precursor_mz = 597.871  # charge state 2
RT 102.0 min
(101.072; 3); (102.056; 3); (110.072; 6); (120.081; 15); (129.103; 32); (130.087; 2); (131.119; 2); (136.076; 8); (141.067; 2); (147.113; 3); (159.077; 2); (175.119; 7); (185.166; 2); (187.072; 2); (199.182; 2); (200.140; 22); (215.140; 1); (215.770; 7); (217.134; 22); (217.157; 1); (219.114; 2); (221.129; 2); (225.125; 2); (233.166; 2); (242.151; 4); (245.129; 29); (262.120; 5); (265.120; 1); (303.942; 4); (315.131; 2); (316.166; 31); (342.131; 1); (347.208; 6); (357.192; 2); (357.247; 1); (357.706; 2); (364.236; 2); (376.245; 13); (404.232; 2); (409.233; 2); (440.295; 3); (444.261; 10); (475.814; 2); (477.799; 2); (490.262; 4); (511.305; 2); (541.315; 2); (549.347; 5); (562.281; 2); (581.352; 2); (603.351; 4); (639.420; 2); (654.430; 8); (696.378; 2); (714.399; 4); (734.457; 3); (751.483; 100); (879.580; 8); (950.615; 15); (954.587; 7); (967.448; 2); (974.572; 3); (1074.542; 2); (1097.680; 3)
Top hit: PFAKPPVGLLR (very strong, 99%)
PTMs: none
Elemental formula: C58H95N15O12
Monoisotopic mass: 1193.7285 Da
Bonds covered: 6 of 10
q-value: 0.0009
Protein: Pyrethroid hydrolase Ces2a (Ces2a, Q8QZR3)
Precursor neutral mass: 1193.727 Da
Termini: one end was not made by the enzyme
Order not fixed by the main ion series: P6-L10
Assigned peaks:
(101.072; 3) = ?; (102.056; 3) = ?; (110.072; 6) = ?; (120.081; 15) = immonium F; (129.103; 32) = ?; (130.087; 2) = ?; (131.119; 2) = ?; (136.076; 8) = ?; (141.067; 2) = ?; (147.113; 3) = ?; (159.077; 2) = ?; (175.119; 7) = y(1); (185.166; 2) = ?; (187.072; 2) = ?; (199.182; 2) = ?; (200.140; 22) = internal AK; (215.140; 1) = ?; (215.770; 7) = ?; (217.134; 22) = a(2); (217.157; 1) = ?; (219.114; 2) = internal FA; (221.129; 2) = ?; (225.125; 2) = ?; (233.166; 2) = ?; (242.151; 4) = ?; (245.129; 29) = b(2); (262.120; 5) = ?; (265.120; 1) = ?; (303.942; 4) = ?; (315.131; 2) = ?; (316.166; 31) = b(3); (342.131; 1) = ?; (347.208; 6) = internal FAK; (357.192; 2) = ?; (357.247; 1) = ?; (357.706; 2) = ?; (364.236; 2) = ?; (376.245; 13) = y(7)++; (404.232; 2) = ?; (409.233; 2) = ?; (440.295; 3) = y(8)++; (444.261; 10) = b(4); (475.814; 2) = y(9)++; (477.799; 2) = ?; (490.262; 4) = ?; (511.305; 2) = ?; (541.315; 2) = b(5); (549.347; 5) = y(10)++; (562.281; 2) = ?; (581.352; 2) = ?; (603.351; 4) = ?; (639.420; 2) = ?; (654.430; 8) = y(6); (696.378; 2) = ?; (714.399; 4) = ?; (734.457; 3) = y(7)-NH3; (751.483; 100) = y(7); (879.580; 8) = y(8); (950.615; 15) = y(9); (954.587; 7) = ?; (967.448; 2) = ?; (974.572; 3) = ?; (1074.542; 2) = ?; (1097.680; 3) = y(10)

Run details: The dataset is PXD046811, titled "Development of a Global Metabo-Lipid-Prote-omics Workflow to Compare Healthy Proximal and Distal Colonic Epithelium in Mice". The analysed material came from Mus musculus. Conditions of this sample: genotype: wild type; health: healthy. Proteins were proteolysed with trypsin. How were the spectra acquired? On Q Exactive HF-X, using HCD.